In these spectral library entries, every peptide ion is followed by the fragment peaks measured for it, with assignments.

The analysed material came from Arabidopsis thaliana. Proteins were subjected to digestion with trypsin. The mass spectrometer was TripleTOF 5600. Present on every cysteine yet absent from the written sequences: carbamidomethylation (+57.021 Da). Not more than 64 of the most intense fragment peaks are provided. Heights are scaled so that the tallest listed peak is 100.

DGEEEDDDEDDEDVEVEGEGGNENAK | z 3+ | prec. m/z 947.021
152.057: 13
184.134: 6
188.108: 6
203.101: 6
218.147: 6 [y2]
227.098: 8
229.116: 12 [int(VE)]
259.087: 6
272.081: 6
302.100: 8 [b3]
312.053: 8
344.142: 8 [int(EDV)]
356.114: 6
360.098: 6
400.153: 6
438.193: 6 [y9++]
453.133: 6
461.237: 6 [y4]
475.125: 6 [int(EDDD)]
504.195: 6
552.738: 6
560.181: 8 [b5]
575.300: 10 [y5]
586.167: 6
601.248: 6
632.311: 16 [y6]
666.306: 8 [y13++]
672.298: 8 [y7-NH3]
689.315: 59 [y7]
723.826: 8 [y14++]
790.242: 13 [b7]
804.253: 13
818.367: 15 [y8]
831.906: 15
834.215: 10
868.767: 16
875.385: 100 [y9]
918.312: 19
982.831: 11
986.396: 11 [y10-H2O]
1004.431: 51 [y10]
1005.415: 20
1011.345: 8
1034.305: 15 [b9]
1103.497: 11 [y11]
1121.574: 14
1122.553: 8
1159.395: 8
1194.187: 6
1194.547: 6
1232.560: 22 [y12]
1264.365: 11 [b11]
1346.963: 13
1393.362: 16 [b12]
1508.437: 62 [b13]
1509.472: 14
1571.500: 6
1589.453: 11 [b14-H2O]
1607.472: 42 [b14]
1736.508: 25 [b15]
1737.538: 11 [b15 iso1]
1817.608: 8 [b16-H2O]
1835.627: 11 [b16]
2839.043: 63 [precursor]
Match confidence: 0.90

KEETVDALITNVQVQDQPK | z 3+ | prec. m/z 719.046
141.072: 21
186.121: 21
227.163: 21
244.166: 31 [y2]
267.999: 21
286.142: 21 [int(VDA)]
300.158: 21 [int(DAL)]
329.112: 21
353.195: 21
369.171: 31 [b3-H2O]
411.234: 21
471.217: 21 [b4-NH3]
589.319: 31
615.317: 51 [y5]
702.352: 41 [b6]
710.349: 31
711.359: 31
714.372: 83 [y6]
773.376: 51 [b7]
842.438: 54 [y7]
886.444: 100 [b8]
914.530: 31
941.507: 41 [y8]
956.453: 21 [b17++]
988.461: 31
1003.442: 21
1056.571: 31
1097.574: 31
1122.567: 21
1156.574: 31 [y10]
1156.641: 10
1207.577: 21
1313.632: 21
1313.719: 10 [b12]
1678.419: 10
1714.882: 11
Match confidence: 0.99

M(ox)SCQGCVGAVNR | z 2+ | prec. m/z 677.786
130.085: 8
136.077: 8
143.086: 8
166.072: 8
207.079: 12 [a2]
232.093: 8
235.081: 16 [b2]
255.106: 8
256.089: 8
289.169: 12 [y2]
306.051: 13
329.097: 8
376.113: 8
388.228: 16 [y3]
395.110: 16 [b3]
412.141: 11
443.143: 8
459.274: 12 [y4]
499.271: 12 [y5-NH3]
516.286: 84 [y5]
551.746: 9
560.743: 8 [y10++]
615.349: 25 [y6]
645.784: 22 [precursor-CH4SO++]
669.274: 3 [precursor-NH3++]
748.268: 16
775.395: 29 [y7]
832.412: 100 [y8]
839.274: 16 [b7]
930.416: 8
943.398: 8
943.484: 13
944.428: 8
960.466: 59 [y9]
1066.437: 13 [b10]
1103.466: 16 [y10-NH3]
1120.497: 26 [y10]
1120.564: 8
1207.472: 4
1207.531: 8 [y11]
1319.633: 4
1336.546: 17
1361.515: 4
1369.009: 4
1432.275: 4
1491.917: 4
1761.780: 4
Match confidence: 0.99

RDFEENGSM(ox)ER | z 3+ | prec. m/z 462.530
102.057: 32 [Imm-E]
112.056: 11
116.074: 6
120.080: 23 [Imm-F]
155.082: 7
175.119: 23 [y1]
182.104: 7
183.122: 7
213.087: 25
227.113: 15
235.109: 9
252.099: 10
255.111: 19 [b2-NH3]
272.136: 78 [b2]
286.152: 11 [y2-H2O]
304.163: 30 [y2]
307.109: 18
359.157: 7
361.178: 11
370.177: 14
374.184: 10
387.195: 22 [y3-CH4SO]
391.206: 40 [a3]
402.177: 8 [b3-NH3]
419.204: 86 [b3]
436.153: 13
451.192: 27 [y3]
456.220: 12
474.231: 28 [y4-CH4SO]
503.228: 11
513.244: 10
520.255: 33 [a4]
531.246: 44 [y5-CH4SO]
532.263: 12
538.227: 16 [y4]
548.250: 100 [b4]
595.246: 27 [y5]
610.263: 10
628.260: 15
645.296: 24 [y6-CH4SO]
649.302: 27 [a5]
659.281: 8 [b5-H2O]
677.297: 40 [b5]
678.310: 5 [b5 iso1]
692.271: 21 [y6-NH3]
694.308: 15
709.295: 21 [y6]
739.302: 11
757.328: 9
774.336: 5 [y7-CH4SO]
791.330: 3 [b6]
820.326: 3 [y7-H2O]
821.328: 5 [y7-NH3]
838.334: 3 [y7]
848.347: 11 [b7]
850.318: 4
854.339: 5
868.346: 4
882.328: 6
891.355: 3
900.344: 4
983.505: 1
1086.531: 1
1211.811: 1
Match confidence: 0.99